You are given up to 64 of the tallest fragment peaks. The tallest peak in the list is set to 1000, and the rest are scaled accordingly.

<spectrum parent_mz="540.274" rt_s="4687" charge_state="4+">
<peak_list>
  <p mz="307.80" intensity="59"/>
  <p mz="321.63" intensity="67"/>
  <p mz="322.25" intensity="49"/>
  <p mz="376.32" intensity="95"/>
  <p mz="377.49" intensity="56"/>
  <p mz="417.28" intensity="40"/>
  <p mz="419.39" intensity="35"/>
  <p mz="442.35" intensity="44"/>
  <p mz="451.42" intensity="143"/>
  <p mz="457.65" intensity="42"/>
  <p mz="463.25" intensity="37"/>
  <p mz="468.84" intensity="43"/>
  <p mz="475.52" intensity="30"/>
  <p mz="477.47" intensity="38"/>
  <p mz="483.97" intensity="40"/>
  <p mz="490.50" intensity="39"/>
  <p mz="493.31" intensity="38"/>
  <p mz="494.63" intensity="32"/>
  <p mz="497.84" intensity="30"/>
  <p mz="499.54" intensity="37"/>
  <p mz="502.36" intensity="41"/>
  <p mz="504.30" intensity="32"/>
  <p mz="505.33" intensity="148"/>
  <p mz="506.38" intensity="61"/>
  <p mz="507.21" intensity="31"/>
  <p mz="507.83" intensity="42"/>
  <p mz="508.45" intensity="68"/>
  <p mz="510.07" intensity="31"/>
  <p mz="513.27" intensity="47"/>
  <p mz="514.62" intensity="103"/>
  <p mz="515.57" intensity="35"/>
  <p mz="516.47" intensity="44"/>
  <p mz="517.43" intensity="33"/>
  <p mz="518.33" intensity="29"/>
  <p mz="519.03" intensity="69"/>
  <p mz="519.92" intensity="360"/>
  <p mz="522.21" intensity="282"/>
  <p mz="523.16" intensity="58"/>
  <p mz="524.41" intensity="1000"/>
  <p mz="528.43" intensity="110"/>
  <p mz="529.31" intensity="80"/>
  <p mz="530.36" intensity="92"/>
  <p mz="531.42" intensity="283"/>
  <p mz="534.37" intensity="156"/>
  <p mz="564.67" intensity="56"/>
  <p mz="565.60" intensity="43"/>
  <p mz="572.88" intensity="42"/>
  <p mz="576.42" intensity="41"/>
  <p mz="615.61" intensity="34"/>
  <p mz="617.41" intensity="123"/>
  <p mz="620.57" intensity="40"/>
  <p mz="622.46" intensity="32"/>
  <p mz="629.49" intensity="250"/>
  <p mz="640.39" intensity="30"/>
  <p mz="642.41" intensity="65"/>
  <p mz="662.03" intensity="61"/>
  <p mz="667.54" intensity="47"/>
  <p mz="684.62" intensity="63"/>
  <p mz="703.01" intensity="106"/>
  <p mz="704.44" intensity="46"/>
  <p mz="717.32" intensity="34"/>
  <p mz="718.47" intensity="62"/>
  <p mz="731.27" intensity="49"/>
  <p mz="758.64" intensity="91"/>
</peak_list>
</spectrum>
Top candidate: [TMT6plex]-QFHMQLNEM[Oxidation]HSLLER - moderate, 75%; alternatively [TMT6plex]-QFHM[Oxidation]QLNEMHSLLER - very low, 25%
Species: Homo sapiens
Peak assignments for the first candidate: 417.28 y3; 451.42 y7²⁺ or b5²⁺; 505.33 b2; 506.38 b2 iso1; 514.62 b10³⁺; 530.36 y4; 617.41 y5; 629.49 y10²⁺ or b8²⁺; 642.41 b3; 703.01 b9²⁺

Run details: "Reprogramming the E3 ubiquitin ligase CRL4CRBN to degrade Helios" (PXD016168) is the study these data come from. Sample from Homo sapiens. Sample conditions: run type: fraction series; strain: Jurkat; material: cells; health: T-cell acute lymphoblastic leukemia cell line; time: 4 hours; tmt channels: vehicle (DMSO) x3, ALV1 1 µM, ALV2 1 µM; fraction: 24. Peptides were generated by digestion with trypsin. Instrument and fragmentation method: Orbitrap Fusion Lumos, CID. Fragment m/z values are accurate only to about 0.5.